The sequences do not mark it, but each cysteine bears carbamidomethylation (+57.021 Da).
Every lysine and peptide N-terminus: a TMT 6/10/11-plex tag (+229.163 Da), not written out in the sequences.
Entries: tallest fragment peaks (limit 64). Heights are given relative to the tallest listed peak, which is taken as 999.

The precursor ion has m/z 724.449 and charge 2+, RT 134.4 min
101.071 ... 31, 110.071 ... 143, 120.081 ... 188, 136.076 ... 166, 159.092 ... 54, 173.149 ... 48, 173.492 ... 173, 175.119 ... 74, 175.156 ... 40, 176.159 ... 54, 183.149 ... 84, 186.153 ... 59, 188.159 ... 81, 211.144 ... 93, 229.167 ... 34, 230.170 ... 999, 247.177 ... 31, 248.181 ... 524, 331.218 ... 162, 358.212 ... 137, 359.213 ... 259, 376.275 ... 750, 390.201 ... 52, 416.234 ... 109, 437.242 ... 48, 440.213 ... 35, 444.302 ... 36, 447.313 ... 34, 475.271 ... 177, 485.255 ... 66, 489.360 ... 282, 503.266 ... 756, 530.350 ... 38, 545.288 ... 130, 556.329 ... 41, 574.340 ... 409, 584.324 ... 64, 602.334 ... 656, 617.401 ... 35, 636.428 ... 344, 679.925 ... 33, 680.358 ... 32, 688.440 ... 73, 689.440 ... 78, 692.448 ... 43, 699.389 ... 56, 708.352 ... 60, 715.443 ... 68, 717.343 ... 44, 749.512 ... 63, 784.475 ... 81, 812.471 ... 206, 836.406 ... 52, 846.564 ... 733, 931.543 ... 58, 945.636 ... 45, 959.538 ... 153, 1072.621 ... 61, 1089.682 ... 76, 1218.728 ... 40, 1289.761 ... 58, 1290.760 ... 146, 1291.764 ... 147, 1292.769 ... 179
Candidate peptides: {"EGSVPIFIK": "99%"}
Modifications: only the fixed ones
Calculated monoisotopic mass: 1446.8852 Da
Explained intensity: 71%
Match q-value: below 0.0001
Annotated peaks: 120.081: immonium F, 183.149: int. PI-CO, 211.144: int. PI, 230.170: tag ion, 331.218: a1, 358.212: int. PIF, 359.213: b1, 376.275: y1, 416.234: b2, 475.271: a3, 485.255: b3-H2O, 489.360: y2, 503.266: b3, 574.340: a4, 584.324: b4-H2O, 602.334: b4, 636.428: y3, 699.389: b5, 715.443: precursor-H2O^2, 749.512: y4, 784.475: a6, 812.471: b6, 846.564: y5, 931.543: a7, 945.636: y6, 959.538: b7, 1072.621: b8, 1089.682: y8

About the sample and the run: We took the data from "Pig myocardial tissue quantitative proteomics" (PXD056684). The biological material was derived from Sus scrofa domesticus. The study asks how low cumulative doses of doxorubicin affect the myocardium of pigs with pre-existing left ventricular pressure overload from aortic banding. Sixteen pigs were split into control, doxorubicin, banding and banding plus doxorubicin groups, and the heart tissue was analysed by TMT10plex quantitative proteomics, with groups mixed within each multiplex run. Recorded for this sample: strain: Large White; material: myocardial tissue. Digestion of the proteins employed trypsin. MS/MS on Orbitrap Fusion, fragmentation by HCD.